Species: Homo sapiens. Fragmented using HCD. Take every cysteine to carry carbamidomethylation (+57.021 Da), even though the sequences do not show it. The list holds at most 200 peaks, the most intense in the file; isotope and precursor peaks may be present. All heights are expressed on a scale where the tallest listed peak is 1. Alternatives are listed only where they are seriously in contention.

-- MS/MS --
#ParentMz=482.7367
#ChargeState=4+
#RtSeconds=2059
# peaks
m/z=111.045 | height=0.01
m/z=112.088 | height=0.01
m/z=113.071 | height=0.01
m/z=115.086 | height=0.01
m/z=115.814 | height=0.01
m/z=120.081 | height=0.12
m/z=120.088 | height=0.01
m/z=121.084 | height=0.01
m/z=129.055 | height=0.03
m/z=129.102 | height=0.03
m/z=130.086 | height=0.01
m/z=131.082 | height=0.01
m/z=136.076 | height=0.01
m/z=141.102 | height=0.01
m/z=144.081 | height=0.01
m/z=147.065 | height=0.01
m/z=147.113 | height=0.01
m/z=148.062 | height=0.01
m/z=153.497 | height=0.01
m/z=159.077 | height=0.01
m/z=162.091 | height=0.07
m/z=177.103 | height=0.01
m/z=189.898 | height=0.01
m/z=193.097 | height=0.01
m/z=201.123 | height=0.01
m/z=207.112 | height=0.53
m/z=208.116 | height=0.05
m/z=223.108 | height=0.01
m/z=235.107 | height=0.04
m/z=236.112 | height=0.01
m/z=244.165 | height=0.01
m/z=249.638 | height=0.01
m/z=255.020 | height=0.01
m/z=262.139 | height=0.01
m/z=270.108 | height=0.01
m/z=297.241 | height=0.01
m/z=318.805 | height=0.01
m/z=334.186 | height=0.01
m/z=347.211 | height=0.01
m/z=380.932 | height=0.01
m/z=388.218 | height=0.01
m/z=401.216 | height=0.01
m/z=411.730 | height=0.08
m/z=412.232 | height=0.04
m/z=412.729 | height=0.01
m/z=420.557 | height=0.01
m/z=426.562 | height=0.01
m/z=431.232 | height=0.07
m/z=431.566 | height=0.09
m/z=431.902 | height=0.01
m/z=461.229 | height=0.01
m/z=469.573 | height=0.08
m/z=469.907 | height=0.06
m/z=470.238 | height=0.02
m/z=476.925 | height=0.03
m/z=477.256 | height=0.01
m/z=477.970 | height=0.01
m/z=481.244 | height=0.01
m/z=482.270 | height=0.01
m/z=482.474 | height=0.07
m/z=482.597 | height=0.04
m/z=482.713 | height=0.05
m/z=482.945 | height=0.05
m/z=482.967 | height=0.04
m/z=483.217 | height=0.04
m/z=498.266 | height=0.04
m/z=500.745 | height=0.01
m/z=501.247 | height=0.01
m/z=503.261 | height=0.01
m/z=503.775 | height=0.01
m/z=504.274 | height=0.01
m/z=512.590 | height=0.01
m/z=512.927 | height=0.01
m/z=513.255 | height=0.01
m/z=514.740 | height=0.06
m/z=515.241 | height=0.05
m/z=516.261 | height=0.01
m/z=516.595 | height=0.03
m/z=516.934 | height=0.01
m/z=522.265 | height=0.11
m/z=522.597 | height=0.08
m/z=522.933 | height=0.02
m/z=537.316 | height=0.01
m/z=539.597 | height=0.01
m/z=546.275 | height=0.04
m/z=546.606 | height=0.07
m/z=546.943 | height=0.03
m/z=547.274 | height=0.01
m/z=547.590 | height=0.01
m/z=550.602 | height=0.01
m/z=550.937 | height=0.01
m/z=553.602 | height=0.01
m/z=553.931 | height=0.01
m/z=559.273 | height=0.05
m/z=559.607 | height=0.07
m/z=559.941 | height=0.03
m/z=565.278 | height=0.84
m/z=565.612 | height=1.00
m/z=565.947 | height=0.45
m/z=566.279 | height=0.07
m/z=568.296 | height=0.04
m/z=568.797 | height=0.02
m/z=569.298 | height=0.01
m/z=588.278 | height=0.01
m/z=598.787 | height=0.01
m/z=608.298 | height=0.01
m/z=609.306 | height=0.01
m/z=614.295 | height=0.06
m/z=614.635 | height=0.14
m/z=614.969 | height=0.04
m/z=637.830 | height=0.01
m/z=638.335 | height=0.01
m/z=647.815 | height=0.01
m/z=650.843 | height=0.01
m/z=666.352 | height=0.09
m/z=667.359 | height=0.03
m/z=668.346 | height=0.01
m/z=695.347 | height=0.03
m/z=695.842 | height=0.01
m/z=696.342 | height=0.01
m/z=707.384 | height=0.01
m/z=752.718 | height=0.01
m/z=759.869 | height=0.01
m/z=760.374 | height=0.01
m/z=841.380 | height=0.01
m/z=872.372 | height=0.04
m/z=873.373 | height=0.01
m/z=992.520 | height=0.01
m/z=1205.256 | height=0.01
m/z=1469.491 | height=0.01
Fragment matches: y1+ +E 148.062, y3+ +PR 401.216, y4+ +P 498.266, y4++ 249.638, y6+ +PA 666.352, y7++ +R 411.730, y10++ +PTD 568.296, y11+++ +R 431.232, y12+++ +D 469.573, y13+++ +E 512.590, y14+++ +T 546.275, y15+++ +G 565.278, y16+++ +F 614.295, b2+ +SF 235.107, y11-NH3++ 637.830, y12-NH3++ 695.347, y13-NH3++ 759.869, a2+ 207.112, int GT-CO 131.082, int GT 159.077, int DRPT 470.238, immonium R-NH3 112.088, immonium F 120.081, immonium F isotope 121.084, a2+ isotope 208.116, b2+ isotope 236.112, y7++ isotope 412.232, y11+++ isotope 431.566, y11+++ 2nd isotope 431.902, y12+++ isotope 469.907, y13+++ isotope 512.927, y14+++ isotope 546.606, y14+++ 2nd isotope 546.943, y14+++ 3rd isotope 547.274, y15+++ isotope 565.612, y15+++ 2nd isotope 565.947, y15+++ 3rd isotope 566.279, y10++ isotope 568.797, y10++ 2nd isotope 569.298, y11-NH3++ isotope 638.335, y6+ isotope 667.359, y13-NH3++ isotope 760.374
Possible peptides:
#1 SFGTEDRPTDRPAPPRE | almost certain, 99%
Molecular formula: C81H126N26O29
Monoisotopic mass: 1926.9184 Da
Bonds covered: 12 of 16
Protein: Protein LSM14 homolog B (LSM14B, Q9BX40)
Protein positions: 45-61